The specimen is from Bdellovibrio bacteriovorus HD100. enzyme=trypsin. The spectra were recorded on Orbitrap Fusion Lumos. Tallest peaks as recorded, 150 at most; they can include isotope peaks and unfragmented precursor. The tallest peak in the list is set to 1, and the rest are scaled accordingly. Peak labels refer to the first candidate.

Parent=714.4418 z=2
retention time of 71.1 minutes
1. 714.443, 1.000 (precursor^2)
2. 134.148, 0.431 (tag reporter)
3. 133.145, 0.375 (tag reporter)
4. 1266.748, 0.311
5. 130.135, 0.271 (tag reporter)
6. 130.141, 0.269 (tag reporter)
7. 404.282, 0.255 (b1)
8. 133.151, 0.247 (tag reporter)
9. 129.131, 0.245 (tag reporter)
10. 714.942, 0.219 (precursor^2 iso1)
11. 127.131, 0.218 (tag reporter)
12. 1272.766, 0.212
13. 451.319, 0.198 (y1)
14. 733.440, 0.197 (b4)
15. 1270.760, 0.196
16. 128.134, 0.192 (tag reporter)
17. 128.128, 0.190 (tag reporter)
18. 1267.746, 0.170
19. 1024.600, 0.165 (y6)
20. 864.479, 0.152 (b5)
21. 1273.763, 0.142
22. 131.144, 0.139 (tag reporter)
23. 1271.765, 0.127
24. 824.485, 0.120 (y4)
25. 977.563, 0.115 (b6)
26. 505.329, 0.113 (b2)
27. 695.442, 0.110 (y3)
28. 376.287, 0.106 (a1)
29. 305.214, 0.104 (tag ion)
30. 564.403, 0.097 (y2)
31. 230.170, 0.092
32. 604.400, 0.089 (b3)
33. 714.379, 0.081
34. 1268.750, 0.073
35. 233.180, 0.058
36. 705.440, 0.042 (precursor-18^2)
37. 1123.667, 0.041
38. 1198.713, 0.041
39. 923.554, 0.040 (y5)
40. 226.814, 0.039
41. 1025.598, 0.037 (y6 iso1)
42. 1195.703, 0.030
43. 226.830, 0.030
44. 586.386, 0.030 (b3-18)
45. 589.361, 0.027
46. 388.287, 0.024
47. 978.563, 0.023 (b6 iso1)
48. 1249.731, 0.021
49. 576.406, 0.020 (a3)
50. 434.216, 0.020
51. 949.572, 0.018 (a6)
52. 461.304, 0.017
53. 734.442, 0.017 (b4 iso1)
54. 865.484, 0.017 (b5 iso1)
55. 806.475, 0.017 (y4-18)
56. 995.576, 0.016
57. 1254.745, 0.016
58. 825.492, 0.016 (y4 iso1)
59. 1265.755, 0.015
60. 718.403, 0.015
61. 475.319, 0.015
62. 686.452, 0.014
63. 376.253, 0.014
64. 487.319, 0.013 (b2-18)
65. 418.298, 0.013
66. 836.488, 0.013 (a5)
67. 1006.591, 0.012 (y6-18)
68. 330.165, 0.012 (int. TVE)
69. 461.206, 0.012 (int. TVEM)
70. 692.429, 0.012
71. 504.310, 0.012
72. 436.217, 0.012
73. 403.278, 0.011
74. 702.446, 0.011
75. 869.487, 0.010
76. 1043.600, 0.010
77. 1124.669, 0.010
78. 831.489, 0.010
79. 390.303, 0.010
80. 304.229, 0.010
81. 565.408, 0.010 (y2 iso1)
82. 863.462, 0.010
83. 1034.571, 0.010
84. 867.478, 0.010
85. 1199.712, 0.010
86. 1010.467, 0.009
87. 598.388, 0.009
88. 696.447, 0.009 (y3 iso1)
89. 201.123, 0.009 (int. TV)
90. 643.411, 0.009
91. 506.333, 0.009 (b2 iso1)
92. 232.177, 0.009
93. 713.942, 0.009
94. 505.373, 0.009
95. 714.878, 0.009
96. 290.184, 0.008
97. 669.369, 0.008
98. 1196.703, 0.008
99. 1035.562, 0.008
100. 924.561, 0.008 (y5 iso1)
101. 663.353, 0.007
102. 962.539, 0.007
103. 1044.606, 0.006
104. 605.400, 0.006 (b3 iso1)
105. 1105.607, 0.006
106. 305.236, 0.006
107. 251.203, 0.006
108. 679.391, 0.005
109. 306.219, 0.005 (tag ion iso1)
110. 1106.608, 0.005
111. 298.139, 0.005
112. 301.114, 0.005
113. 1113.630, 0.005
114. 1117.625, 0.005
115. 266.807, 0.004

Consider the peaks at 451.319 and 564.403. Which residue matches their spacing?
Peak-to-peak difference 113.084; matches leucine or isoleucine (L/I), residue mass 113.084.

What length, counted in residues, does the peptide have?
7 residues in total.

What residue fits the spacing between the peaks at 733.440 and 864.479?
Subtraction gives 131.039, which matches the residue mass of methionine (M) (131.040).

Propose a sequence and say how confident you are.
1. (+304.21)-VTVEMLK(+304.21) | 0.99